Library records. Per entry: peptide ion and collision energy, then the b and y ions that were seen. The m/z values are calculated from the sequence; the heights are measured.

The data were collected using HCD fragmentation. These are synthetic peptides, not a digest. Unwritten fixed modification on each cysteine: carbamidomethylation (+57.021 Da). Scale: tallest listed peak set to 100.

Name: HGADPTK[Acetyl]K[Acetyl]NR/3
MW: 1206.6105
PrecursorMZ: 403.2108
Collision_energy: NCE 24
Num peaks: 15
175.119 11 y1
195.088 4 b2
230.137 5 y3++
239.606 2 b5++
266.125 5 b3
289.162 33 y2
290.130 4 b6++
315.190 19 y4++
381.152 93 b4
414.240 17 y6++
459.267 100 y3
478.204 18 b5
629.373 87 y4
730.421 11 y5
749.358 7 b7

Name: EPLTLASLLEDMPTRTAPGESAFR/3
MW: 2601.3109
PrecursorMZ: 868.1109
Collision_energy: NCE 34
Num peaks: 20
175.119 17 y1
227.103 5 b2
340.187 3 b3
441.234 3 b4
480.257 14 y4
625.356 2 b6
645.333 11 y12++
710.854 93 y13++
763.373 14 y7
768.367 16 y14++
832.888 14 y15++
834.410 6 y8
889.431 27 y16++
935.458 5 y9
945.973 22 y17++
989.489 68 y18++
1025.007 100 y19++
1081.549 38 y20++
1132.073 27 y21++
1188.615 11 y22++

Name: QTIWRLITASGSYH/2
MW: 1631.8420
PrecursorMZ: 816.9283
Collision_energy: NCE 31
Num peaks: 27
156.077 100 y1
230.114 4 b2
319.140 20 y2
343.198 1 b3
406.172 6 y3
463.194 7 y4
550.226 10 y5
621.263 7 y6
645.833 2 y11++
657.862 2 b12++
685.378 3 b5
702.375 2 y12++
722.310 10 y7
752.899 2 y13++
798.462 3 b6
835.394 3 y8
911.546 8 b7
948.479 2 y9
1012.594 4 b8
1083.631 6 b9
1104.580 2 y10
1170.663 4 b10
1227.684 5 b11
1290.659 3 y11
1314.716 13 b12
1403.743 1 y12
1477.780 22 b13

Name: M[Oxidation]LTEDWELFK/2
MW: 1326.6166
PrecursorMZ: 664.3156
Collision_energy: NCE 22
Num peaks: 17
147.113 14 y1
261.127 79 b2
294.181 20 y2
362.174 17 b3
407.265 12 y3
491.217 6 b4
534.256 4 y8++
536.308 11 y4
606.244 7 b5
722.387 13 y5
792.323 2 b6
837.414 18 y6
921.366 4 b7
966.457 33 y7
1034.450 6 b8
1067.504 100 y8
1180.589 7 y9

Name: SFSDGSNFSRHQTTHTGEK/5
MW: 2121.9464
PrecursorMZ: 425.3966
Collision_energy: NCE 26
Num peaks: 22
147.113 22 y1
235.108 34 b2
276.155 2 y2
286.145 7 y5++
322.140 2 b3
333.177 13 y3
427.881 22 y11+++
434.225 23 y4
451.222 10 y8++
476.904 27 y12+++
514.918 25 y13+++
519.752 6 y9++
543.929 17 y14+++
562.936 100 y15+++
571.283 13 y5
601.279 50 y16+++
630.289 14 y17+++
641.318 29 y11++
672.331 11 y6
714.853 24 y12++
771.874 17 y13++
773.379 15 y7

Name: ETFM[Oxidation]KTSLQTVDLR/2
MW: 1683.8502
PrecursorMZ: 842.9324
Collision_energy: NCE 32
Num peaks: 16
175.119 16 y1
231.098 5 b2
288.203 100 y2
378.166 12 b3
403.230 10 y3
502.298 5 y4
525.201 4 b4
580.835 6 y10++
603.346 16 y5
727.887 8 y12++
731.405 18 y6
754.344 5 b6
844.489 16 y7
931.521 47 y8
1032.568 78 y9
1160.663 26 y10

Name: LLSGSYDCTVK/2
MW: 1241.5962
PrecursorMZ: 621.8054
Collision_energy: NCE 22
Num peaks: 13
147.113 2 y1
227.175 39 b2
314.207 6 b3
436.695 1 y7++
458.261 2 b5
507.260 2 y4
508.721 15 y9++
565.263 7 y10++
785.350 7 y6
872.382 6 y7
929.403 14 y8
1016.435 100 y9
1129.519 4 y10

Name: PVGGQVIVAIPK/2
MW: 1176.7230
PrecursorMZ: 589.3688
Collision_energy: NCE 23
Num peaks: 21
147.113 4 y1
197.128 57 b2
244.166 100 y2
254.150 7 b3
311.171 6 b4
357.250 7 y3
428.287 7 y4
439.230 10 b5
527.355 7 y5
538.298 14 b6
540.842 7 y11++
640.439 13 y6
651.382 9 b7
739.508 11 y7
750.451 8 b8
821.488 16 b9
867.566 5 y8
924.588 4 y9
934.572 30 b10
981.609 64 y10
1080.678 7 y11

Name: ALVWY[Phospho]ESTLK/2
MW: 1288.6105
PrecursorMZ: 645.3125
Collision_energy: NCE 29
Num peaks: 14
147.113 6 y1
185.128 53 b2
260.197 2 y2
284.197 12 b3
361.245 2 y3
448.277 5 y4
470.276 2 b4
503.718 40 y7++
553.252 40 y8++
577.319 9 y5
820.349 49 y6
1006.428 100 y7
1030.428 3 b8
1105.497 39 y8

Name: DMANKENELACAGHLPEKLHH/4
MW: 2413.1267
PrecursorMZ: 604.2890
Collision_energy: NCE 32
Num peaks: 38
136.078 9 y3+++
156.077 100 y1
247.075 27 b2
293.136 12 y2
318.112 5 b3
380.209 2 y10+++
380.709 8 y6++
402.171 4 b7++
406.220 5 y3
432.155 4 b4
433.552 10 y11+++
437.251 2 y7++
457.231 7 y12+++
466.693 17 b8++
494.926 3 y13+++
505.780 6 y8++
523.235 4 b9++
534.291 13 y9++
560.250 2 b5
569.809 24 y10++
649.825 49 y11++
661.667 8 y17+++
663.357 6 y5
685.343 78 y12++
689.292 6 b6
699.681 8 y18+++
723.360 51 y19+++
741.885 22 y13++
760.410 56 y6
767.041 8 y20+++
803.335 8 b7
806.407 4 y14++
863.428 8 y15++
873.494 11 y7
927.949 11 y16++
932.378 33 b8
991.997 3 y17++
1010.553 2 y8

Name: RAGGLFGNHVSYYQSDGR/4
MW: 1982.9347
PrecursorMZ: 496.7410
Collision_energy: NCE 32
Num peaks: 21
175.119 8 y1
217.603 3 y4++
232.140 84 y2
342.188 14 b4
347.167 24 y3
434.199 94 y4
455.272 22 b5
455.736 91 b9++
505.270 57 b10++
548.786 100 b11++
562.258 41 y5
602.341 2 b6
630.318 35 b12++
659.362 5 b7
711.849 10 b13++
725.321 5 y6
773.405 31 b8
775.879 2 b14++
910.464 9 b9
975.417 3 y8
1009.533 1 b10

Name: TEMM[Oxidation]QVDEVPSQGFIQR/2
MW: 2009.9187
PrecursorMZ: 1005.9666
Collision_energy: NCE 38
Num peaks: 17
175.119 12 y1
231.098 26 b2
303.178 6 y2
362.138 12 b3
416.262 5 y3
509.173 6 b4
563.330 2 y4
620.352 9 y5
637.232 4 b5
748.410 3 y6
835.442 6 y7
932.495 100 y8
1031.563 19 y9
1160.606 18 y10
1275.633 26 y11
1374.701 10 y12
1502.760 4 y13

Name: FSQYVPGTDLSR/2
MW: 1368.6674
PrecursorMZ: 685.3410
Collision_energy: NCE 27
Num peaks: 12
235.108 2 b2
363.166 8 b3
373.196 4 y7++
375.235 4 y3
526.230 10 b4
568.291 1 y10++
625.298 8 b5
648.331 2 y6
745.384 100 y7
844.452 12 y8
1007.516 13 y9
1135.574 1 y10

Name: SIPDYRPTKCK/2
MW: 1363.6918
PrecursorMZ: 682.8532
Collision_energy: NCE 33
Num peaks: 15
147.113 6 y1
201.123 8 b2
307.143 14 y2
435.238 1 y3
476.755 40 y7++
582.795 100 y9++
609.800 1 b10++
633.339 4 y5
639.337 2 y10++
732.367 2 b6
789.440 2 y6
952.503 21 y7
1058.563 5 b9
1067.530 4 y8
1164.583 46 y9